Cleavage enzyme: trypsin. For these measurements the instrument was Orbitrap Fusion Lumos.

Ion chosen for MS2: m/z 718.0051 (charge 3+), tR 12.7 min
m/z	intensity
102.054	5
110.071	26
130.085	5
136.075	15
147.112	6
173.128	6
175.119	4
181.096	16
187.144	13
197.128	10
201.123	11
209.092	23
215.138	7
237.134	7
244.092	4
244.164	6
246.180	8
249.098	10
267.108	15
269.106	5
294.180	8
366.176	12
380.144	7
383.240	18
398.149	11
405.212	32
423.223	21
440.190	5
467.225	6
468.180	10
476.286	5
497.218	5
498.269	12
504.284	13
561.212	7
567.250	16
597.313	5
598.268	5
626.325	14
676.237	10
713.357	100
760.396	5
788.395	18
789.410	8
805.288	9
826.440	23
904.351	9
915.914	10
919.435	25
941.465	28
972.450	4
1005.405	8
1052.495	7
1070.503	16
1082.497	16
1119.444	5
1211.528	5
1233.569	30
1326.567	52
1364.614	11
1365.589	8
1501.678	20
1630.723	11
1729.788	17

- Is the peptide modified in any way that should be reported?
  Yes, the peptide is modified: cyclisation to pyroglutamate on the N-terminus.

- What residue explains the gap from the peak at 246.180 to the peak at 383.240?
  Gap: 137.060 | Match: histidine (H) | Residue mass: 137.059

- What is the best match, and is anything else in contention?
  [-17.0265]-QPLTVEHMYEDISQDHVK (confidence 0.99)

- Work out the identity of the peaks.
  y6 = 713.357; b11 = 1326.567; b4-H2O = 405.212; y10 = 1233.569; y8 = 941.465; immonium H = 110.071; b8 = 919.435; y7 = 826.440; b2 = 209.092; b4 = 423.223; y12 = 1501.678; b7 = 788.395; y3 = 383.240; y14 = 1729.788; b9 = 1082.497; a2 = 181.096; y9 = 1070.503; immonium Y = 136.075; int EH = 267.108; y5 = 626.325; b5-H2O = 504.284; int LT-CO = 187.144; y4 = 498.269; int VEH = 366.176; int EHM = 398.149; int TV = 201.123; y13 = 1630.723; y11 = 1364.614; int EH-H2O = 249.098; int SQDH = 468.180; int LT-H2O = 197.128; y15(2+) = 915.914; a3 = 294.180; y2 = 246.180; int LT = 215.138; y9-H2O = 1052.495; int EHMY = 561.212; int HV = 237.134; y1 = 147.112; int TVEH = 467.225; int TV-CO = 173.128; int HM = 269.106; immonium E = 102.054; int VEHM = 497.218; b10 = 1211.528; a7 = 760.396; y1-NH3 = 130.085; y16(2+) = 972.450; int QD = 244.092

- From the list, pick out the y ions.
  y1, y2, y3, y4, y5, y6, y7, y8, y9, y10, y11, y12, y13, y14, y15 and y16.